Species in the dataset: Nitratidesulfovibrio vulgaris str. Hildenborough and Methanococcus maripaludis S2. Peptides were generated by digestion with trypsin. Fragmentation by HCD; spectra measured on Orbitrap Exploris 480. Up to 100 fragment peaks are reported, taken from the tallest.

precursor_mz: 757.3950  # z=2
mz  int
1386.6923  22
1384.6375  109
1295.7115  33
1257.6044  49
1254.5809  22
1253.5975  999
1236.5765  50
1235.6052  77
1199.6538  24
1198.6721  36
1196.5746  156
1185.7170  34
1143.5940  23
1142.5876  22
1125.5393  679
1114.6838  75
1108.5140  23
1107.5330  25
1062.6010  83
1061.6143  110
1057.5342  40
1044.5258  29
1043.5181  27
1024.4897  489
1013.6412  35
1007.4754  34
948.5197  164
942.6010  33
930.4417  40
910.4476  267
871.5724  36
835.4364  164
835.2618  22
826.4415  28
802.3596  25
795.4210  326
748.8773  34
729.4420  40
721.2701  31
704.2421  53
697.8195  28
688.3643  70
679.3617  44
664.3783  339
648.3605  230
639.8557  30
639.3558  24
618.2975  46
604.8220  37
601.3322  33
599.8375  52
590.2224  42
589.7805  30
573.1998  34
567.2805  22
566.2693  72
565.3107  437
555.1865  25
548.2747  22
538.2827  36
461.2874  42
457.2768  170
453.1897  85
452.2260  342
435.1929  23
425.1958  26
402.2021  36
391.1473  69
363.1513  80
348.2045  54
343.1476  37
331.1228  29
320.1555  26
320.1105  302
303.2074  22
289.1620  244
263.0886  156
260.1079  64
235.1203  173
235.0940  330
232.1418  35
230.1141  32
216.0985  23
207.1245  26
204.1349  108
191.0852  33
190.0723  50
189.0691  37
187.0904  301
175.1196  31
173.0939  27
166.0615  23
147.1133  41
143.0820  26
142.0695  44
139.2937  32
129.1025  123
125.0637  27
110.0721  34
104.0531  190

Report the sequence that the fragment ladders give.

The precursor ion (m/z 757.3950, charge 2+) has a neutral mass of 1512.775 Da.

For the y series, read from the C-terminus and start from water plus a proton (19.018):
y1 147.1133: +128.0955 = K
y2 204.1349: +57.0216 = G
y3 303.2074: +99.0725 = V
y5 457.2768: +154.0694 = possibly G + P (order not shown)
y7 601.3322: +144.0554 = possibly G + S (order not shown)
y8 688.3643: +87.0321 = S
y9 835.4364: +147.0721 = F
y10 948.5197: +113.0833 = L/I
y11 1061.6143: +113.0946 = L/I
y12 1198.6721: +137.0578 = H
y13 1295.7115: +97.0394 = P
Whole peptide (MH+) minus the last y ion: 218.07 = possibly A + M(+15.99), or M + S (order not shown)

b series, N-terminal end first, starting from the mass of a proton (1.007):
b ion 453.1897: +452.1824 = an unassigned stretch
b ion 566.2693: +113.0796 = L/I
b ion 679.3617: +113.0924 = L/I
b ion 826.4415: +147.0798 = F
b ion 1057.5342: +231.0927 = possibly C + K (order not shown)

So far the sequence reads [218.07 Da]PHLLFS[144.0554 Da][154.0694 Da]VGK, with masses in place of the unread parts. L stands for leucine or isoleucine, which have the same mass.

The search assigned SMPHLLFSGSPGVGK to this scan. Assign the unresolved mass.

Gap 218.07 -> SM (218.073)
Gap 144.0554 -> GS (144.053)
Gap 154.0694 -> PG (154.074)
The whole peptide comes to 1512.776 Da, against 1512.775 measured.

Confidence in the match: 99%
Ions assigned: y1 = 147.1133; y2 = 204.1349; y3 = 303.2074; y5 = 457.2768; y7 = 601.3322; y8 = 688.3643; y9 = 835.4364; y10 = 948.5197; y11 = 1061.6143; y12 = 1198.6721; y12(2+) = 599.8375; y13 = 1295.7115; y13(2+) = 648.3605; b4 = 453.1897; b5 = 566.2693; b6 = 679.3617; b7 = 826.4415; b10 = 1057.5342; y1-H2O = 129.1025; y13-H2O(2+) = 639.3558; y13-NH3(2+) = 639.8557; b5-H2O = 548.2747; a2 = 191.0852; a4 = 425.1958; a5 = 538.2827; parent-NH3(2+) = 748.8773; imm(M) = 104.0531; imm(H) = 110.0721
Further peaks fit a co-eluting peptide: MMGATNDMVLYGGR/2 at m/z 758.34, with y1 = 175.1196; y2 = 232.1418; b2 = 263.0886; y3 = 289.1620; b3 = 320.1105; b4 = 391.1473; y4 = 452.2260; y5 = 565.3107; y6 = 664.3783; b7 = 721.2701; y7 = 795.4210; y8 = 910.4476; y9 = 1024.4897; y10 = 1125.5393; y11 = 1196.5746; y12 = 1253.5975; y13 = 1384.6375